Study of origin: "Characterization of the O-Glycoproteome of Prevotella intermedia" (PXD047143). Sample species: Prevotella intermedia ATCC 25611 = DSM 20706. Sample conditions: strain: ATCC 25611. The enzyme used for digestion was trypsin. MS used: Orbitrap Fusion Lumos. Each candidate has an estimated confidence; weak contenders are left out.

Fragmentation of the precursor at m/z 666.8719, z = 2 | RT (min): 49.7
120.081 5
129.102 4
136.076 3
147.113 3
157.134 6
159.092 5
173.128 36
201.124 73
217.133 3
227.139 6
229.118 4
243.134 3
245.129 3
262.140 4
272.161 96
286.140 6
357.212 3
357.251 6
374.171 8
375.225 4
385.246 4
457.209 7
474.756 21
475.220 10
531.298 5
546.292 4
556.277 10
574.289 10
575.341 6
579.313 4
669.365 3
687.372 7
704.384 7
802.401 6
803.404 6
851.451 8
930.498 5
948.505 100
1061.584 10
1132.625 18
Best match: SLALPFETVLDK, near certain, 99%
Modified residues: none
Formula: C62H101N13O19
Calculated monoisotopic mass: 1331.7337 Da
Matched intensity: 87%
Termini: one end was not made by the enzyme
Residues the ladder does not order: S1-L2, T8-V9
Fragment ions: 147.113 y1, 262.140 y2, 375.225 y3, 575.341 y5, 704.384 y6, 851.451 y7, 948.505 y8, 474.756 y8^2, 1061.584 y9, 531.298 y9^2, 1132.625 y10, 201.124 b2, 272.161 b3, 385.246 b4, 129.102 y1-H2O, 357.212 y3-H2O, 930.498 y8-H2O, 173.128 a2, 357.251 a4, 217.133 internal-PF-CO, 229.118 internal-LD, 245.129 internal-PF, 374.171 internal-PFE, 475.220 internal-PFET, 574.289 internal-PFETV, 687.372 internal-PFETVL, 120.081 immonium F